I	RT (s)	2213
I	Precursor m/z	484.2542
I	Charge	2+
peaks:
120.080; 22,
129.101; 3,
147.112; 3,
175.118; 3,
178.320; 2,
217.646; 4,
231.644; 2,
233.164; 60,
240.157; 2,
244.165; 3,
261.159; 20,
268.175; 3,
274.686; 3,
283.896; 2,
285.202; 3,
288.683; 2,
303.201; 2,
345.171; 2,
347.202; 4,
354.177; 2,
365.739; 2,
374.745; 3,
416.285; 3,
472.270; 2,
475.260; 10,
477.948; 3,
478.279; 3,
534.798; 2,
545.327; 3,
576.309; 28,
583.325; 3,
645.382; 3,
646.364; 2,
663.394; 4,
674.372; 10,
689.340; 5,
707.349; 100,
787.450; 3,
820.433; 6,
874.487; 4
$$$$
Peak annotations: 120.08 is Imm-F | 175.12 is y1 | 233.16 is a2 | 261.16 is b2 | 345.17 is y6-H2O^2 | 347.20 is y3 | 354.18 is y6^2 | 475.26 is y4 | 576.31 is y5 | 689.34 is y6-H2O | 707.35 is y6 | 820.43 is y7
Hits:
- FIMTQATR - 99%
Modifications: none
Precursor mass error: -1.9 ppm
Share of listed intensity explained: 75%
Precursor neutral mass: 966.494 Da

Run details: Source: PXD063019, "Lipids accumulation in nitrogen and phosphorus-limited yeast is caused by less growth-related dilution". Species listed for the study: Yarrowia lipolytica and Rhodotorula toruloides. Experimental condition: strain: IFO0880; material: cells; method: label-free data-dependent acquisition, Orbitrap Fusion Lumos. The protease here was trypsin. Fragmentation type: HCD.